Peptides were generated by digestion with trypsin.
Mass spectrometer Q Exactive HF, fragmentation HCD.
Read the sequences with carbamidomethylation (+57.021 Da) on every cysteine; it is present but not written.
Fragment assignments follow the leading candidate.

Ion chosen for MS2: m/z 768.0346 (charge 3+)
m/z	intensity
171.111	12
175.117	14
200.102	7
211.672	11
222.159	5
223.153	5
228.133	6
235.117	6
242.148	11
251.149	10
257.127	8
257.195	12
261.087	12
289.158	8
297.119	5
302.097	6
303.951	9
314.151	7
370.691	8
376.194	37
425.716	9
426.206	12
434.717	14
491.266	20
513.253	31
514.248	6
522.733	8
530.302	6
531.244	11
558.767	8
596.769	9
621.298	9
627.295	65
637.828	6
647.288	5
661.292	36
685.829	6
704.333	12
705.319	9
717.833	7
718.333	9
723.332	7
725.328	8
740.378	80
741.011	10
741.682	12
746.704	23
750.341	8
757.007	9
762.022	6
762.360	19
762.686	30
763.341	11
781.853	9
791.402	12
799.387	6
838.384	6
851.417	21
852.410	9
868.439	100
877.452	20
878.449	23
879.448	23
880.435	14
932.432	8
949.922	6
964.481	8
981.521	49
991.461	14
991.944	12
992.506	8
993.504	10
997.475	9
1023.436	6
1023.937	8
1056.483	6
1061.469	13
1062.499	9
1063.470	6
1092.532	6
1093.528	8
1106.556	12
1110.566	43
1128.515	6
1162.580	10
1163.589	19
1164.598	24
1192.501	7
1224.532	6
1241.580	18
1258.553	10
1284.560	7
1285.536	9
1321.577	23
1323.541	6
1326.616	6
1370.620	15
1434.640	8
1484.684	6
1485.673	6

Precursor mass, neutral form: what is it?
The calculation (m/z − 1.00728) × 3 returns 2301.082 Da.

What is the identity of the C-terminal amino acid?
Arginine (R)

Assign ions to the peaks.
175.12 (y1) | 289.16 (y2) | 376.19 (y3) | 513.25 (y4) | 257.13 (y4²⁺) | 627.30 (y5) | 314.15 (y5²⁺) | 740.38 (y6) | 370.69 (y6²⁺) | 868.44 (y7) | 434.72 (y7²⁺) | 981.52 (y8) | 491.27 (y8²⁺) | 1110.57 (y9) | 1241.58 (y10) | 621.30 (y10²⁺) | 1370.62 (y11) | 685.83 (y11²⁺) | 1484.68 (y12) | 799.39 (y13²⁺) | 949.92 (y16²⁺) | 1023.44 (y17²⁺) | 725.33 (y18³⁺) | 257.20 (b2) | 705.32 (b6) | 932.43 (b8) | 1061.47 (b9) | 531.24 (b9²⁺) | 596.77 (b10²⁺) | 1321.58 (b11) | 661.29 (b11²⁺) | 1434.64 (b12) | 717.83 (b12²⁺) | 781.85 (b13²⁺) | 851.42 (y7-NH3) | 425.72 (y7-H2O²⁺) | 426.21 (y7-NH3²⁺) | 964.48 (y8-NH3) | 1092.53 (y9-H2O) | 1093.53 (y9-NH3) | 522.73 (b9-NH3²⁺) | 746.70 (parent-CH4SO³⁺) | 762.02 (parent-H2O³⁺) | 762.36 (parent-NH3³⁺) | 228.13 (LN internal) | 242.15 (IQ internal) | 261.09 (EM internal) | 302.10 (EGD internal) | 718.33 (b12²⁺+i) | 1023.94 (y17²⁺+i)

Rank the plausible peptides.
KKM[+15.9949]EGDLNEMEIQLNHSNR
P(correct): 0.99
Other possibilities: none in contention